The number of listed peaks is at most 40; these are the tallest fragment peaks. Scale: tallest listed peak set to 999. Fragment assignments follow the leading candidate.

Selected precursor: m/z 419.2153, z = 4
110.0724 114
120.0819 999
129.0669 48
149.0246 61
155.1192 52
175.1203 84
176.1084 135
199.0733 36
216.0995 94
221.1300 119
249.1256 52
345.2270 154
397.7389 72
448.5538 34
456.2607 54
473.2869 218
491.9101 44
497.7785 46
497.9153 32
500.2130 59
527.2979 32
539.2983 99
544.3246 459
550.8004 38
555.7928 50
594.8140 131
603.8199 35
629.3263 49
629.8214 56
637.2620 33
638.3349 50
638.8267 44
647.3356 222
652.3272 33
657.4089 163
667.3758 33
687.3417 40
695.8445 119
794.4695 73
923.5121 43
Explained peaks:
mz,ion
110.0724,immonium H
120.0819,immonium F
175.1203,y1
216.0995,int TN
221.1300,a2
249.1256,b2
345.2270,y3
397.7389,y7²⁺
456.2607,y4-NH3
473.2869,y4
497.7785,y9²⁺
500.2130,b9-H2O²⁺
527.2979,y5-NH3
539.2983,y10-H2O²⁺
544.3246,y5
603.8199,y11-H2O²⁺
647.3356,y12-H2O²⁺
657.4089,y6
794.4695,y7
923.5121,y8
Assignment: FTNSETAEHIAQGLR, 99%
Formula: C71H112N22O25
Monoisotopic mass: 1672.8169 Da
Precursor mass error: +9.1 ppm
Share of listed intensity explained: 74%
Backbone bonds with an ion: 9 of 14
Protein's organism: Homo sapiens
Neutral mass: 1672.832 Da
Residues whose order the peaks leave open: F1-T2, N3-T6, G13-L14

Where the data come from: The material is from Homo sapiens. The protease used was trypsin. Fragmentation was done with HCD.